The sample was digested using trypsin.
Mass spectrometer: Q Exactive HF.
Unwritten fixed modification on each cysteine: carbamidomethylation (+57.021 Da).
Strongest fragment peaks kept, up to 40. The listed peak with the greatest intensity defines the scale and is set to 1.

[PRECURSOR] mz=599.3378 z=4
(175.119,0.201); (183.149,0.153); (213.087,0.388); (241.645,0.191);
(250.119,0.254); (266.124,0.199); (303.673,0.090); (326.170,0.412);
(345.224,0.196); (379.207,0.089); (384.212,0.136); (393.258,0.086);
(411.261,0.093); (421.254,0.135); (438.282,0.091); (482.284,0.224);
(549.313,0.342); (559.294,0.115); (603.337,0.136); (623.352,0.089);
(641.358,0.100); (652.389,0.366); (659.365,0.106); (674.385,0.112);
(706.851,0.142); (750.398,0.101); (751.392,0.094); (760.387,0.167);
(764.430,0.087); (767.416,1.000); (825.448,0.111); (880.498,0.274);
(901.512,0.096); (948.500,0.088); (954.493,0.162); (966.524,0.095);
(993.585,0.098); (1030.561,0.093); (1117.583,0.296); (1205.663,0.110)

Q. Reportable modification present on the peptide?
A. Yes, modified as follows: deamidation on N16.

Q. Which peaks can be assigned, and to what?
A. 767.416 y7 | 326.170 LPD internal | 213.087 PD internal | 652.389 y6 | 549.313 b5 | 880.498 y8 | 482.284 y4 | 175.119 y1 | 266.124 HQ internal | 345.224 y3 | 241.645 y4++ | 603.337 y11++ | 384.212 y7++ | 421.254 b4 | 1205.663 y11 | 641.358 PNTSKL internal | 993.585 y9 | 379.207 IHQ internal | 393.258 a4

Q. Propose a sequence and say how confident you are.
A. GLIHQPNTSKLPDLIN(+0.98)GIHAVR, 99%

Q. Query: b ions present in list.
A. b4 and b5.

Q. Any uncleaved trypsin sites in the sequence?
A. Missed cleavage count: 1; located after K10.